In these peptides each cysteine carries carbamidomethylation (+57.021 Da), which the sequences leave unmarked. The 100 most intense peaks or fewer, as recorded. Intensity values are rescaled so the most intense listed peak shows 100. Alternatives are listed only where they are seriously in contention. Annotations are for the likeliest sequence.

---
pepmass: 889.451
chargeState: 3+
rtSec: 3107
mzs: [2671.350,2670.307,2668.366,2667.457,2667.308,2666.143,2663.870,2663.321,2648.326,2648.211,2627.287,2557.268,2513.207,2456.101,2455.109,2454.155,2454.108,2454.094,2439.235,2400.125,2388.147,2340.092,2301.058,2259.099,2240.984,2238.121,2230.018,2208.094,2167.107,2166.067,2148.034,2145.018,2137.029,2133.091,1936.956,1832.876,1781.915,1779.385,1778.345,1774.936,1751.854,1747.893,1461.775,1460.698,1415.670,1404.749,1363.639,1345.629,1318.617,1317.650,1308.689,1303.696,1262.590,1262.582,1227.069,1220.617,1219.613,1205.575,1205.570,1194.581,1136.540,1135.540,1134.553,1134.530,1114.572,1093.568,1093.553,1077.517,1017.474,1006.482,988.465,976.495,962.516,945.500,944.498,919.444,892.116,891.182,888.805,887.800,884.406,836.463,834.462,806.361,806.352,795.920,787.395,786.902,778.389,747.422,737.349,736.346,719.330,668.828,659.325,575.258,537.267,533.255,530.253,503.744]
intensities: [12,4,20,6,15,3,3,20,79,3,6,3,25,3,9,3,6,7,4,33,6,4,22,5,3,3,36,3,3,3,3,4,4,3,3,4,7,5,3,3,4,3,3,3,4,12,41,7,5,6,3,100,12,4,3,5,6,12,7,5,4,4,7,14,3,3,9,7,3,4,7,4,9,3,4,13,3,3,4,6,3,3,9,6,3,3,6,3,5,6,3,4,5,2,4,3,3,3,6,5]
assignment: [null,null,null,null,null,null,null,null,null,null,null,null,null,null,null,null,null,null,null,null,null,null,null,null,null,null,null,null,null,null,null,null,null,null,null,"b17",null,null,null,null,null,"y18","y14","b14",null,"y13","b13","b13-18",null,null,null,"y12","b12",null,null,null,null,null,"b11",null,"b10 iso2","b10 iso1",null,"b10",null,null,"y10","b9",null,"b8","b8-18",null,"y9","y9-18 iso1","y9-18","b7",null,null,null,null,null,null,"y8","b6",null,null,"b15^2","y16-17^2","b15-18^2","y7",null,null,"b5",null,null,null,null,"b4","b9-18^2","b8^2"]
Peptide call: RFNDWSISAGAGTPLMQSADLTSIK (firm)
Elemental formula: C116H184N32O38S | Intensity explained: 39% | Bond coverage: 15 of 24 | Neutral mass: 2665.331 Da

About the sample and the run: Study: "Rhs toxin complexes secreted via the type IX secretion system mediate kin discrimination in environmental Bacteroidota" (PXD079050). The sample was prepared from Chryseobacterium nematophagum. Sample conditions: material: culture supernatant (secreted proteins); time: overnight culture; extract: TCA precipitation. The proteins were cleaved with trypsin. Mass spectrometer: timsTOF HT.